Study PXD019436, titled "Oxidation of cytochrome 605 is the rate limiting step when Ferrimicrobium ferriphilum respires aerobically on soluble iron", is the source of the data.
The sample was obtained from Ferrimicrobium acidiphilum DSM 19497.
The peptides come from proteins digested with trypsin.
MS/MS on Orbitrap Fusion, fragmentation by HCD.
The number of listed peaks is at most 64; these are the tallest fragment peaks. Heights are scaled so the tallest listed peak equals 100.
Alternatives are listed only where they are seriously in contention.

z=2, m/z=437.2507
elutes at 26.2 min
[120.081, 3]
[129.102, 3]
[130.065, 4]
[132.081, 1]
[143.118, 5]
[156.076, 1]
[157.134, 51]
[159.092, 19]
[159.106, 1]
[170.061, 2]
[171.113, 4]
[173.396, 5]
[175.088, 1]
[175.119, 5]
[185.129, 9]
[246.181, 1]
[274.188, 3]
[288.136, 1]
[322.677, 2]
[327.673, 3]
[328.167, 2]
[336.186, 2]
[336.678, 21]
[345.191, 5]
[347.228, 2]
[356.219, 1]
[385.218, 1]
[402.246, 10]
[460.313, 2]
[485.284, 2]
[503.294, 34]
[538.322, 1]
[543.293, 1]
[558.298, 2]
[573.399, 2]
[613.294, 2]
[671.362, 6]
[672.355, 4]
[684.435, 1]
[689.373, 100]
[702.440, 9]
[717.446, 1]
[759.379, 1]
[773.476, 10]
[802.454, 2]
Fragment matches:
- y1 +R, 175.119
- y2 +V, 274.188
- y3 +Q, 402.246
- y4 +T, 503.294
- y5 +W, 689.373
- y5^2, 345.191
- y6 +I, 802.454
- b2 +AI, 185.129
- y3-NH3, 385.218
- y4-H2O, 485.284
- y5-H2O, 671.362
- y5-H2O^2, 336.186
- y5-NH3^2, 336.678
- a2, 157.134
- internal WT, 288.136
- immonium W, 159.092
Ranking: {"AIWTQVR": 0.99}
PTMs: none
Calculated monoisotopic mass: 872.4868 Da
Mass error: +0.0 ppm
Explained intensity: 77%
Bond coverage: 6 of 6
Protein: Ycf48-like protein (hcf1364, A0A0D8FQT2)
Position in protein: 423-429
Protein's organism: Ferrimicrobium acidiphilum
Residues whose order the peaks leave open: none
Probable co-eluting peptide: VAEILTVK [z=2] - b2 171.113, y2 246.181, y3 347.228, y4 460.313, y5 573.399, y6 702.440, y7 773.476